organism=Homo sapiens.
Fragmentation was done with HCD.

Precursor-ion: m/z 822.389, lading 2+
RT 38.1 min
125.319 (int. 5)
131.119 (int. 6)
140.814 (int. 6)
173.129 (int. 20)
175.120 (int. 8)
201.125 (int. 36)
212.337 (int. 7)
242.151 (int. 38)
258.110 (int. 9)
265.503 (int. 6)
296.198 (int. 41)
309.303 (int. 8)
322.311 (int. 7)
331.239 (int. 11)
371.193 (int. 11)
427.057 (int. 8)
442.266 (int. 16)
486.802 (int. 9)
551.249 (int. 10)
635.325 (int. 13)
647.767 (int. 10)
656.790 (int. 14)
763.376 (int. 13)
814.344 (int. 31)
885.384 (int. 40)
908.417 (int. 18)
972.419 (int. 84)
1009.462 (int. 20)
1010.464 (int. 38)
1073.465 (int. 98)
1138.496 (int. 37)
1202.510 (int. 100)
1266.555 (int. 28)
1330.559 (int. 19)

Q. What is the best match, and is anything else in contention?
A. LSLQETSADEM[+15.9949]TFR [99%]

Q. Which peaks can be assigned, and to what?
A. y1 175.120, y6 814.344, y7 885.384, y8 972.419, y9 1073.465, y10 1202.510, y11 1330.559, b2 201.125, b4 442.266, y8-64 908.417, y9-64 1009.462, y11-18^2 656.790, b3-18 296.198, a2 173.129, internal LQ 242.151, internal QE 258.110, internal LQE 371.193

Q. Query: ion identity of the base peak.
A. The peak at m/z 1202.510 comes from y10, that is, the last 10 residues (ETSADEMTFR), charge 1+.

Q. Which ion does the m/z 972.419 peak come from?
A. What appears at m/z 972.419 is y8, namely the last 8 residues (SADEMTFR), charge 1+.

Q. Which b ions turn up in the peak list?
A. b2 and b4.

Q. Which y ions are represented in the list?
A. y1, y6, y7, y8, y9, y10 and y11.